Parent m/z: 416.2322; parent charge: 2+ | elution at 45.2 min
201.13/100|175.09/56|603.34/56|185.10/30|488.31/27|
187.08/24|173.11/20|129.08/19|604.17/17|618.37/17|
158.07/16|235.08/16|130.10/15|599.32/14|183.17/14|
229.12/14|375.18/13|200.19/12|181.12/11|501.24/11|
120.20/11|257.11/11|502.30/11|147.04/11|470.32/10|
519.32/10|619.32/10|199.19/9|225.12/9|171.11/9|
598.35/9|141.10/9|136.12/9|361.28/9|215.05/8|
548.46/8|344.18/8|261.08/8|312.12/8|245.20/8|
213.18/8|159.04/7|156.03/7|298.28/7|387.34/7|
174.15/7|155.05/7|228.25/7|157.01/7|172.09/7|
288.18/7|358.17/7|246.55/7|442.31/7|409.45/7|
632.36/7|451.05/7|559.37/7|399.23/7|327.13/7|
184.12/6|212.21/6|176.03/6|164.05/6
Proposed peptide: DLDLTVR (moderate, 65%); DIDITVR (very weak, 30%)
Fragment annotation for the leading candidate:
- 158.07: y1-17
- 175.09: y1
- 201.13: a2
- 229.12: b2
- 257.11: y2-17
- 344.18: b3
- 358.17: y3-17
- 375.18: y3
- 470.32: y4-18
- 488.31: y4
- 603.34: y5
- 604.17: y5 iso1

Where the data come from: Sample origin: Mycolicibacterium smegmatis. Digestion protease: trypsin. The instrument used was Orbitrap Fusion. Fragment m/z values are accurate only to about 0.5.